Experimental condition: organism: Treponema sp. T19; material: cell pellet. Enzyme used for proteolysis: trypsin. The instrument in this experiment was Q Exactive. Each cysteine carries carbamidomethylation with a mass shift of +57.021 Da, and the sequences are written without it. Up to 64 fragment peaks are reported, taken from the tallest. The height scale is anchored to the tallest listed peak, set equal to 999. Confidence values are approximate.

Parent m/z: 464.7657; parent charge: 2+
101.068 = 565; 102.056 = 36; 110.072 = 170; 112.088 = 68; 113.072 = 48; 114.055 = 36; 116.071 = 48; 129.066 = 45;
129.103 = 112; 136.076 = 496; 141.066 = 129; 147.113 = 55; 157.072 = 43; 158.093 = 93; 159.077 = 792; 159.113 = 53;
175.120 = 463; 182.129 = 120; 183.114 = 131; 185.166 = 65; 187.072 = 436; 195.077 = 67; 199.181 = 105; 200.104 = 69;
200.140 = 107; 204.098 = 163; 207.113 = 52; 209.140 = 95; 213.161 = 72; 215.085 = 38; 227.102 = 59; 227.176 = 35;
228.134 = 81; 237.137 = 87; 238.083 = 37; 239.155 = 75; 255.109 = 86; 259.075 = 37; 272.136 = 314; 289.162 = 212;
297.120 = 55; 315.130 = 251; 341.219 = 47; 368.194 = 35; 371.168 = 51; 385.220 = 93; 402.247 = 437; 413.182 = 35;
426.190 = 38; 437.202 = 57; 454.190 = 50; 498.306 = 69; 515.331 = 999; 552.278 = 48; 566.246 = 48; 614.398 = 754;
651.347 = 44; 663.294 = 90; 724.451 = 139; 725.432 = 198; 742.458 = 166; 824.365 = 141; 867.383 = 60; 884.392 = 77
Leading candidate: DAQVLINR (99%)
Mods: none
Elemental formula: C39H69N13O13
Precursor mass error: +3.3 ppm
Matched intensity: 61%
Bond coverage: 6 of 7
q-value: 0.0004
Residues whose order the peaks leave open: D1-A2
Fragment assignments:
101.068 = 565 <?>; 102.056 = 36 <?>; 110.072 = 170 <?>; 112.088 = 68 <Imm-R-NH3>; 113.072 = 48 <?>; 114.055 = 36 <?>; 116.071 = 48 <?>; 129.066 = 45 <?>;
129.103 = 112 <?>; 136.076 = 496 <?>; 141.066 = 129 <?>; 147.113 = 55 <?>; 157.072 = 43 <?>; 158.093 = 93 <y1-NH3>; 159.077 = 792 <a2>; 159.113 = 53 <?>;
175.120 = 463 <y1>; 182.129 = 120 <?>; 183.114 = 131 <?>; 185.166 = 65 <internal VL-CO>; 187.072 = 436 <b2>; 195.077 = 67 <?>; 199.181 = 105 <internal LI-CO>; 200.104 = 69 <internal AQ>;
200.140 = 107 <internal QV-CO>; 204.098 = 163 <?>; 207.113 = 52 <?>; 209.140 = 95 <?>; 213.161 = 72 <internal VL>; 215.085 = 38 <?>; 227.102 = 59 <?>; 227.176 = 35 <internal LI>;
228.134 = 81 <internal QV>; 237.137 = 87 <?>; 238.083 = 37 <?>; 239.155 = 75 <?>; 255.109 = 86 <?>; 259.075 = 37 <?>; 272.136 = 314 <y2-NH3>; 289.162 = 212 <y2>;
297.120 = 55 <b3-H2O>; 315.130 = 251 <b3>; 341.219 = 47 <internal QVL>; 368.194 = 35 <?>; 371.168 = 51 <?>; 385.220 = 93 <y3-NH3>; 402.247 = 437 <y3>; 413.182 = 35 <?>;
426.190 = 38 <?>; 437.202 = 57 <?>; 454.190 = 50 <?>; 498.306 = 69 <y4-NH3>; 515.331 = 999 <y4>; 552.278 = 48 <?>; 566.246 = 48 <?>; 614.398 = 754 <y5>;
651.347 = 44 <?>; 663.294 = 90 <?>; 724.451 = 139 <?>; 725.432 = 198 <y6-NH3>; 742.458 = 166 <y6>; 824.365 = 141 <?>; 867.383 = 60 <?>; 884.392 = 77 <?>